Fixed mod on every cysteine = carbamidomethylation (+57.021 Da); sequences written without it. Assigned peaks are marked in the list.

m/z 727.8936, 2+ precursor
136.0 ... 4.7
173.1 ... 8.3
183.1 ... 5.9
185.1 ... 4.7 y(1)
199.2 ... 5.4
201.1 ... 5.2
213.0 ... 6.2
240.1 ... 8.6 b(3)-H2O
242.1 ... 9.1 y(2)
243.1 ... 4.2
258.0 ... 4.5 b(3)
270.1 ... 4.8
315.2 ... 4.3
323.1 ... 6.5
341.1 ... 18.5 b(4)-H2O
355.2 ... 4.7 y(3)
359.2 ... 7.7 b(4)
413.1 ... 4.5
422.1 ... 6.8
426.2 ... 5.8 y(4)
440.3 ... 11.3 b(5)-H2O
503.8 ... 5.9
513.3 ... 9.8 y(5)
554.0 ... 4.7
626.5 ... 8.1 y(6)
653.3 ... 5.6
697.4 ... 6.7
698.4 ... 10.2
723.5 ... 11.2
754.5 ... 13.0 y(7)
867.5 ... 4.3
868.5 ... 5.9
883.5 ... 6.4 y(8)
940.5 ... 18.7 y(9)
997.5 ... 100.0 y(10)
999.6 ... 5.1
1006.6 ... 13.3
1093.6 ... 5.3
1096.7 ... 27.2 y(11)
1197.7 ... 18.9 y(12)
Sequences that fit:
  ASVTVGGEQISAIGR(+10): almost certain, 99%
Modifications: a heavy SILAC label on R15
Calculated monoisotopic mass: 1453.7764 Da
Precursor error: -2.6 ppm
Matched intensity: 66%
Bond coverage: 12 of 14
Observed mass: 1453.773 Da
Order not shown by the fragments: A1-V3

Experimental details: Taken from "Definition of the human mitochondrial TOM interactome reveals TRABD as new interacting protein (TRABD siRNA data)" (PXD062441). Species: Homo sapiens. Sample conditions: strain: HEK293 Flp-In T-REx; material: whole cell lysate; medium: SILAC DMEM high glucose with 10% dialyzed FBS; time: 72 h after siRNA transfection; silac mix: TRABD siRNA versus non-targeting siRNA. Digestion was done with trypsin. MS instrument: Orbitrap Ascend | fragmentation: HCD. Fragments were measured at unit resolution, so match them within 0.5 m/z.